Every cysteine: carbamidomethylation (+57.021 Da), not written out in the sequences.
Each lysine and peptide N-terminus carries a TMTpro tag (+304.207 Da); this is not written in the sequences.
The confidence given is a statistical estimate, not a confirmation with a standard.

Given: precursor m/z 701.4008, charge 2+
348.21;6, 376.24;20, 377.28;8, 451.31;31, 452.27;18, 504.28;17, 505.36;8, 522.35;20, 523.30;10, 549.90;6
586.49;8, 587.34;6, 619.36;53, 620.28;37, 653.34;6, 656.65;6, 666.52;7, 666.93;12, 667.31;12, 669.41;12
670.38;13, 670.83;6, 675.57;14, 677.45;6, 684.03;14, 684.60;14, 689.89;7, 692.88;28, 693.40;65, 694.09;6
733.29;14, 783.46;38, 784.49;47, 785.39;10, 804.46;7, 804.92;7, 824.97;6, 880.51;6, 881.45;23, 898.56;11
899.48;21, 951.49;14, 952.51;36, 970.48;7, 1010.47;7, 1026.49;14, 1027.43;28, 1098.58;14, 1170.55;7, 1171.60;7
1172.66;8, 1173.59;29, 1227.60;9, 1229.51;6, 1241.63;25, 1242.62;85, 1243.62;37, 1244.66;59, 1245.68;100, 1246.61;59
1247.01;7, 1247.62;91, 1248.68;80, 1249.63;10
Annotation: 451.31 [y1] | 522.35 [y2] | 669.41 [y3] | 783.46 [y4] | 898.56 [y5] | 1026.49 [y6] | 376.24 [b1] | 504.28 [b2] | 619.36 [b3] | 733.29 [b4] | 951.49 [b6] | 881.45 [y5-NH3] | 348.21 [a1]
Peptide candidates:
1. AQDNFAK, very high, 99%
Modifications: only the fixed ones; Formula: C50[13C]14H102N12[15N]4O18; Monoisotopic mass: 1400.7909 Da; Precursor mass error: -2.8 ppm; Explained intensity: 19%; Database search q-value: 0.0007; Protein's organism: Streptomyces formicae; Neutral mass: 1400.787 Da; Residues whose order the peaks leave open: none

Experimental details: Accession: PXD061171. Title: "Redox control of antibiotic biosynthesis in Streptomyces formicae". Species of origin: Streptomyces formicae. Conditions of this sample: material: whole-cell biomass; medium: SFM agar; time: 5 days growth. Proteolysis was carried out with trypsin. The fragmentation method was CID, and the measurements were made on Orbitrap Eclipse. Fragments were measured at unit resolution, so match them within 0.5 m/z.